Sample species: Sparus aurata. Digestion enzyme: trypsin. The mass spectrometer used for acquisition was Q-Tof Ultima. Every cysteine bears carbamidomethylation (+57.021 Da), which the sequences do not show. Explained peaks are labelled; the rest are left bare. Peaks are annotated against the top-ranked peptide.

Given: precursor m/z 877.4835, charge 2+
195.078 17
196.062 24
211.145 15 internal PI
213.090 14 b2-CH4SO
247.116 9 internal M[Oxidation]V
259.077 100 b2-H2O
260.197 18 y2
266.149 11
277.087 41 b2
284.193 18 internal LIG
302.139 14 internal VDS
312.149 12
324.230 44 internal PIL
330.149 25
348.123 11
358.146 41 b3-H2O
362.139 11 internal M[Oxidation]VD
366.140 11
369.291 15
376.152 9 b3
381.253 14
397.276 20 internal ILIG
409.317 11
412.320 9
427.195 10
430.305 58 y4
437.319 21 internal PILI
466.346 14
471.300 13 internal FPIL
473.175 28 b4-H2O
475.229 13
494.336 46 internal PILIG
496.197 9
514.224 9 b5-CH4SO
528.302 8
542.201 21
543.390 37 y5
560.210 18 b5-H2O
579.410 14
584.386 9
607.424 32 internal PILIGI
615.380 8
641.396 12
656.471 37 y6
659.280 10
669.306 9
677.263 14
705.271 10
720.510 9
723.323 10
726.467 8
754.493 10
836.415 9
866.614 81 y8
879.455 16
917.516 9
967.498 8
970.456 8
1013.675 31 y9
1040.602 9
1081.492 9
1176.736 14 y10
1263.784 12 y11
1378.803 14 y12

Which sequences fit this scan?
EM[Oxidation]VDSYFPILIGIIK
Estimated confidence: almost certain
Other candidates: none in contention